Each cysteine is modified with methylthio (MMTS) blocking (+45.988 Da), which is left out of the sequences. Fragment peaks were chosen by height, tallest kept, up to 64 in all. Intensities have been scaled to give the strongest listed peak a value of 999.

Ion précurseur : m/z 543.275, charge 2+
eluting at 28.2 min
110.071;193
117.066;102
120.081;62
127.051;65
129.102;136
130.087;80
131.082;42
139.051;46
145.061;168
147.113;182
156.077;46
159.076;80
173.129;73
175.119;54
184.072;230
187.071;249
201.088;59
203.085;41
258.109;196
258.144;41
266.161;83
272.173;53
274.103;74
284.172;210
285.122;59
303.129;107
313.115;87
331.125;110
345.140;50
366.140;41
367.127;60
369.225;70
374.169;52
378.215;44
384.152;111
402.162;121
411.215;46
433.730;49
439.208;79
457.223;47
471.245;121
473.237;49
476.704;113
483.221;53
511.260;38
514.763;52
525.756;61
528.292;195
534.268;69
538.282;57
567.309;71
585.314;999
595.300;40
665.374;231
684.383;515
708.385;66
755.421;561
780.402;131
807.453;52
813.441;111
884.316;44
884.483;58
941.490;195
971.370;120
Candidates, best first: {"GSGEAVGPFHK": 0.99}
PTMs: none; Theoretical neutral mass: 1084.5302 Da; Intensity explained: 75%; Species: Rattus norvegicus; Measured neutral mass: 1084.535 Da; Residues the ladder does not order: G3-E4, P8-F9
Peak identities:
mz,ion
147.113,y1
284.172,y2
528.292,y4
585.314,y5
684.383,y6
755.421,y7
378.215,y7++
941.490,y9
471.245,y9++
514.763,y10++
145.061,b2
331.125,b4
402.162,b5
129.102,y1-H2O
130.087,y1-NH3
266.161,y2-H2O
433.730,y8-H2O++
127.051,b2-H2O
184.072,b3-H2O
313.115,b4-H2O
384.152,b5-H2O
483.221,b6-H2O
117.066,a2
303.129,a4
374.169,a5
534.268,prec-H2O++
159.076,int. GE-CO
187.071,int. GE
201.088,int. EA
258.109,int. GEA
274.103,int. SGE
345.140,int. SGEA
439.208,int. GPFH
110.071,H immonium
120.081,F immonium

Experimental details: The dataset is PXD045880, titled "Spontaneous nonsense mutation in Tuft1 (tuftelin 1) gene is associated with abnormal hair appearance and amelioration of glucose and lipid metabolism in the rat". Source species: Rattus norvegicus. Sample details: strain: BXH6 recombinant inbred; material: liver; genotype: wild type. Cleaved with trypsin. Instrument: Orbitrap Exploris 480 (fragmentation by HCD).